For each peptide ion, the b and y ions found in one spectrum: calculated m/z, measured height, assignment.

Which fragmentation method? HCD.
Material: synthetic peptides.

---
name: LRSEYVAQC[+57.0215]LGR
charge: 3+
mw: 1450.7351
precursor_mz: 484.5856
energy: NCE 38
x: [173.116, 175.119, 232.140, 243.637, 253.131, 270.192, 317.160, 325.169, 345.224, 357.224, 374.703, 486.267, 505.255, 591.782, 633.314, 649.330, 704.351, 748.399, 803.419, 819.436, 947.495]
h: [1, 17, 24, 1, 2, 5, 1, 1, 27, 3, 1, 78, 65, 1, 44, 100, 56, 36, 3, 15, 3]
annotation: ["y_3(2+)", "y_1", "y_2", "b_4(2+)", "y_4(2+)", "b_2", "y_5(2+)", "b_5(2+)", "y_3", "b_3", "b_6(2+)", "b_4", "y_4", "y_10(2+)", "y_5", "b_5", "y_6", "b_6", "y_7", "b_7", "b_8"]

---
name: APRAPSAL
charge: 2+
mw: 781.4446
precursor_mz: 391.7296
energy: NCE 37
x: [132.102, 169.097, 198.621, 203.139, 247.148, 290.664, 325.198, 387.224, 396.235, 458.261, 493.288, 580.320, 614.362, 651.357, 711.415]
h: [100, 6, 3, 19, 4, 3, 42, 1, 40, 1, 2, 65, 7, 27, 10]
annotation: ["y_1", "b_2", "b_4(2+)", "y_2", "b_5(2+)", "b_6(2+)", "b_3", "y_4", "b_4", "y_5", "b_5", "b_6", "y_6", "b_7", "y_7"]

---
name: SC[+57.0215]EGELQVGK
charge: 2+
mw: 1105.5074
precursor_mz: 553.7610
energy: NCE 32
x: [147.113, 204.134, 248.070, 303.203, 377.113, 431.261, 510.245, 544.345, 563.177, 730.409, 859.452]
h: [49, 50, 82, 53, 8, 18, 24, 29, 10, 86, 100]
annotation: ["y_1", "y_2", "b_2", "y_3", "b_3", "y_4", "y_9(2+)", "y_5", "b_5", "y_7", "y_8"]

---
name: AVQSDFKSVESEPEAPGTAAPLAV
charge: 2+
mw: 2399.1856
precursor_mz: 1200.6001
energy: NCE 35
x: [171.113, 189.123, 299.171, 302.207, 386.203, 399.260, 470.297, 501.230, 648.299, 654.309, 776.394, 796.456, 863.426, 962.494, 1091.537, 1307.611, 1604.744]
h: [10, 14, 26, 9, 5, 100, 18, 24, 22, 3, 10, 22, 19, 10, 15, 14, 6]
annotation: ["b_2", "y_2", "b_3", "y_3", "b_4", "y_4", "y_5", "b_5", "b_6", "b_12(2+)", "b_7", "y_9", "b_8", "b_9", "b_10", "b_12", "b_15"]

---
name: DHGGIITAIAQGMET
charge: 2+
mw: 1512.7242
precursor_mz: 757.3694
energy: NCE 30
x: [120.066, 249.108, 253.093, 310.115, 347.680, 367.136, 380.149, 383.198, 437.170, 439.740, 475.259, 480.220, 539.288, 565.229, 567.799, 593.304, 633.319, 636.266, 694.352, 749.350, 765.389, 878.473, 949.510, 1077.569, 1134.590, 1265.631]
h: [32, 27, 23, 4, 3, 19, 10, 17, 9, 33, 32, 66, 8, 18, 89, 49, 5, 19, 28, 6, 92, 100, 58, 25, 43, 14]
annotation: ["y_1", "y_2", "b_2", "b_3", "b_7(2+)", "b_4", "y_3", "b_8(2+)", "y_4", "b_9(2+)", "b_10(2+)", "b_5", "b_11(2+)", "y_5", "b_12(2+)", "b_6", "b_13(2+)", "y_6", "b_7", "y_7", "b_8", "b_9", "b_10", "b_11", "b_12", "b_13"]

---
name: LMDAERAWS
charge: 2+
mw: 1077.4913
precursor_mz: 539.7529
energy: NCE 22
x: [106.050, 245.132, 292.129, 360.159, 363.166, 394.192, 417.691, 431.196, 483.211, 487.232, 519.267, 560.238, 648.310, 716.340, 719.347, 787.377, 834.374, 965.415, 973.456]
h: [3, 27, 4, 10, 1, 2, 1, 3, 5, 23, 4, 1, 8, 3, 12, 13, 100, 16, 6]
annotation: ["y_1", "b_2", "y_2", "b_3", "y_3", "b_7(2+)", "y_7(2+)", "b_4", "y_8(2+)", "b_8(2+)", "y_4", "b_5", "y_5", "b_6", "y_6", "b_7", "y_7", "y_8", "b_8"]